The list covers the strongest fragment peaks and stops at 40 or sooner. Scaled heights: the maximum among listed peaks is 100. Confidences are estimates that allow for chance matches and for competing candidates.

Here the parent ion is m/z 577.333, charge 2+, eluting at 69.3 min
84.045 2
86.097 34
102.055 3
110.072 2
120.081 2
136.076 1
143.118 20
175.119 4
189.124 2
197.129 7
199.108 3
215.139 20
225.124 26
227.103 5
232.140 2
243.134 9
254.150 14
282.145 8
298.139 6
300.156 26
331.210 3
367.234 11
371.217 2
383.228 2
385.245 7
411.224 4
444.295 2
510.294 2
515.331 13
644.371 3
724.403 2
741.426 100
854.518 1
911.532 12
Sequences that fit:
#1 ELGLPEAIVGR (confidence 0.50)
#2 ELGIPEAIVGR (confidence 0.50)
Mass alone cannot separate the I and L versions.
Marked peaks, assuming the first: 741.426 (y7); 86.097 (imm L/I); 300.156 (b3); 225.124 (b2-H2O); 215.139 (a2); 515.331 (y5); 911.532 (y9); 243.134 (b2); 282.145 (b3-H2O); 298.139 (int. PEA); 227.103 (int. PE); 411.224 (int. LPEA); 175.119 (y1); 644.371 (y6); 102.055 (a1); 199.108 (int. PE-CO); 331.210 (y3); 444.295 (y4); 232.140 (y2); 724.403 (y7-NH3); 371.217 (y7 2+); 84.045 (imm E-H2O); 510.294 (b5); 854.518 (y8)

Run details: organism=Microbacterium sp. Protein digestion was performed with trypsin. The mass spectrometer used for acquisition was Q Exactive HF.